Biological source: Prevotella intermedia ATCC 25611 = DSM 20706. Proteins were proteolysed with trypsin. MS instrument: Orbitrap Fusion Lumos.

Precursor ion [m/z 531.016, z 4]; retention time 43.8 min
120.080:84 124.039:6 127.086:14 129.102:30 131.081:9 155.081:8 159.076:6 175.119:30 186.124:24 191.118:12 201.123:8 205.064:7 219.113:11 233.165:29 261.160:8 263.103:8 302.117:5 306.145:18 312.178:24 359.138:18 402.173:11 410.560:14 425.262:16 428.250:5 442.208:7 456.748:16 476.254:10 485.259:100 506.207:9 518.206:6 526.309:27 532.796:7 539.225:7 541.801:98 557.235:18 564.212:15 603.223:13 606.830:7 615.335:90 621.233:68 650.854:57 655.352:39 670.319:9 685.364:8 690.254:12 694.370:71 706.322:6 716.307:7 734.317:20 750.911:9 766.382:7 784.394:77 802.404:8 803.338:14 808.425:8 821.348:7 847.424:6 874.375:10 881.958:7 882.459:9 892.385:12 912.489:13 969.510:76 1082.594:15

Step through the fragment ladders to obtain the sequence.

A precursor at m/z 531.016 with charge 4+ means a neutral mass of 2120.035 Da.

y ladder, starting at 19.018 for water plus a proton, read from the C-terminus:
y1 175.119: +156.101 = R
y2 312.178: +137.059 = H
y3 425.262: +113.084 = L/I
y4 526.309: +101.047 = T
y5 655.352: +129.043 = E
y6 784.394: +129.042 = E
y7 912.489: +128.095 = K
y8 969.510: +57.021 = G
y9 1082.594: +113.084 = L/I
What remains between the final y ion and the whole peptide (MH+)? 1038.45 = a stretch that the mass alone does not identify

b ladder, read from the N-terminal end, beginning with a proton (1.007):
b2 155.081: +154.074 = a gap, perhaps G + P
b4 359.138: +204.057 = a gap, perhaps G + M(+15.99)
b5 506.207: +147.069 = F
b6 621.233: +115.026 = D
b7 734.317: +113.084 = L/I
b8 821.348: +87.031 = S
b9 892.385: +71.037 = A

The complement of y 1082.594 lies 147.07 from b 892.385: F

Putting the steps together: <154.074><204.057>FDLSAFLGKEETLHR. This is not a full sequence. Any L could be I.

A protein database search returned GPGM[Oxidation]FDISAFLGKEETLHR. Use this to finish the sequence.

- GP: calculated 154.074, observed 154.074
- GM[Oxidation]: calculated 204.057, observed 204.057
Its calculated mass is 2120.036 Da, and the precursor gives 2120.035.

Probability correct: 0.95
Other candidates: PGGM[Oxidation]FDISAFLGKEETLHR (confidence 0.05)
Ions assigned (top candidate): y1 +R = 175.119, y2 +H = 312.178, y3 +L = 425.262, y4 +T = 526.309, y5 +E = 655.352, y6 +E = 784.394, y7 +K = 912.489, y7 2+ = 456.748, y8 +G = 969.510, y8 2+ = 485.259, y9 +L = 1082.594, y9 2+ = 541.801, y10 2+ +F = 615.335, y10 3+ = 410.560, y11 2+ +A = 650.854, y12 2+ +S = 694.370, y13 2+ +I = 750.911, y14 2+ +D = 808.425, y15 2+ +F = 881.958, b2 +GP = 155.081, b4 +GM[Oxidation] = 359.138, b5 +F = 506.207, b6 +D = 621.233, b7 +I = 734.317, b8 +S = 821.348, b9 +A = 892.385, y6-H2O = 766.382, y8-H2O 2+ = 476.254, y9-H2O 2+ = 532.796, y12-H2O 2+ = 685.364, b5-CH4SO = 442.208, b6-CH4SO = 557.235, b6-H2O = 603.223, b7-CH4SO = 670.319, b7-H2O = 716.307, b8-H2O = 803.338, b9-H2O = 874.375, a2 = 127.086, a7 = 706.322, internal SA-CO = 131.081, internal SA = 159.076, internal GK = 186.124, internal AF-CO = 191.118, internal IS = 201.123, internal GM[Oxidation] = 205.064, internal AF = 219.113, internal FL-CO = 233.165, internal FL = 261.160, internal FD = 263.103, internal PGM[Oxidation] = 302.117, internal SAF = 306.145, internal LGKE = 428.250, internal PGM[Oxidation]FD = 564.212, Imm-F = 120.080, y15 2+ isotope = 882.459